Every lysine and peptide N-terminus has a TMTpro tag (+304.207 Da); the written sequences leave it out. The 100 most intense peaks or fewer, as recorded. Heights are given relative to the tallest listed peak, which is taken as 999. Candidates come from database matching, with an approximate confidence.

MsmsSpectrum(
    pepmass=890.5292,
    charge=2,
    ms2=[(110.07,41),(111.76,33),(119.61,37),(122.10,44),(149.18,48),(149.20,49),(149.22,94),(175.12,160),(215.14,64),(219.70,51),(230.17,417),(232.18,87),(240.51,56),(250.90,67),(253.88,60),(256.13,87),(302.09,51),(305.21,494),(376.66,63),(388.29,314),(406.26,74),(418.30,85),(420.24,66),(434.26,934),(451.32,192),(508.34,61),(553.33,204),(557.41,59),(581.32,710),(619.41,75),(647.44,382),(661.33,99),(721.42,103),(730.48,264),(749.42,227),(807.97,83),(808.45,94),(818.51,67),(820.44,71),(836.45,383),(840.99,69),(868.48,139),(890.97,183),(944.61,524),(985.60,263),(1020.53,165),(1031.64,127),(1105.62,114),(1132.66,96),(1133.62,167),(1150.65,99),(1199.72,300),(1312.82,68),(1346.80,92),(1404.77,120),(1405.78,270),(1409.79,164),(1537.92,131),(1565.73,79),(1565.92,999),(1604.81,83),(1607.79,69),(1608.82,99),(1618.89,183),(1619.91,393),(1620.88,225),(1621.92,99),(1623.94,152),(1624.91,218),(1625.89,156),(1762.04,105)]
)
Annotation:
215.14 → y2+ +PV
647.44 → y3+ +K
944.61 → y6+ +PSI
1031.64 → y7+ +S
1199.72 → y9+ +PA
1346.80 → y10+ +F
434.26 → b1+ +E
581.32 → b2+ +F
749.42 → b4+ +PA
836.45 → b5+ +S
1020.53 → b7+ +PS
1133.62 → b8+ +I
1565.92 → b9+ +K
406.26 → a1+
553.33 → a2+
721.42 → a4+
808.45 → a5+
1105.62 → a8+
1537.92 → a9+
256.13 → internal PAS
730.48 → internal PSIK
305.21 → intact tag
ID: EFPASPSIKPV
Reliability: secure
Modified residues: only the fixed ones
Explained intensity: 53%
Bond coverage: 7 of 10
Organism: Mus musculus
Measured neutral mass: 1779.044 Da
Stretches of unproven order: P3-A4, P6-S7, P10-V11

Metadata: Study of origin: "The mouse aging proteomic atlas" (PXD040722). Source species: Mus musculus. Recorded for this sample: strain: C57BL/6J; genotype: wild type; mixed in run: ages 6, 15, 24 and 30 months. Enzymatic digestion was performed using trypsin. The peptides were measured on Orbitrap Fusion Lumos.